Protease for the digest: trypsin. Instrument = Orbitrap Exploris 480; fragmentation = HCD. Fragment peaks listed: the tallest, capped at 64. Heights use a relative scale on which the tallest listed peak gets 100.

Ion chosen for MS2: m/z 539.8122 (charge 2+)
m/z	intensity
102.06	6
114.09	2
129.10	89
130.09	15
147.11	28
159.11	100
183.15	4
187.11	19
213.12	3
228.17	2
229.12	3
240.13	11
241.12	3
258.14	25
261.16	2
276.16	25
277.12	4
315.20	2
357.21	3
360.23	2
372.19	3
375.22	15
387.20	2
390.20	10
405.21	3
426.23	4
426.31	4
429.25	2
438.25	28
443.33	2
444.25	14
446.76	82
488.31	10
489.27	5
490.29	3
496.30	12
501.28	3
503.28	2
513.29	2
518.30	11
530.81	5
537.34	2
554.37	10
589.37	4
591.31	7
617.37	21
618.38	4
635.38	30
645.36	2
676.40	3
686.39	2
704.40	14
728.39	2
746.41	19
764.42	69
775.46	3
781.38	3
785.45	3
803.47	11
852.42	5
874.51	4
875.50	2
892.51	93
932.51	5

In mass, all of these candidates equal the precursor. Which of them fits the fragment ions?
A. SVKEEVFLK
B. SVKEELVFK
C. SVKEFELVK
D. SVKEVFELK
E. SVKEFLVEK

Choice E, SVKEFLVEK. Matched b and y ions per candidate: 10 for A, 11 for B, 12 for C, 10 for D and 16 for E.

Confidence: high
Peak annotations: 102.06 (imm(E)) | 129.10 (y1-H2O) | 130.09 (y1-NH3) | 147.11 (y1) | 159.11 (a2) | 187.11 (b2) | 228.17 (int VK) | 229.12 (int VE) | 258.14 (y2-H2O) | 261.16 (int FL) | 276.16 (y2) | 277.12 (int EF) | 315.20 (b3) | 357.21 (y3-H2O) | 360.23 (int FLV) | 372.19 (int EFL-H2O) | 375.22 (y3) | 390.20 (int EFL) | 405.21 (int KEF) | 426.23 (b4-H2O) | 438.25 (y7-NH3++) | 444.25 (b4) | 446.76 (y7++) | 488.31 (y4) | 496.30 (y8++) | 518.30 (int KEFL) | 530.81 (parent-H2O++) | 591.31 (b5) | 617.37 (y5-H2O) | 635.38 (y5) | 676.40 (a6) | 686.39 (b6-H2O) | 704.40 (b6) | 746.41 (y6-H2O) | 764.42 (y6) | 785.45 (b7-H2O) | 803.47 (b7) | 874.51 (y7-H2O) | 892.51 (y7) | 932.51 (b8)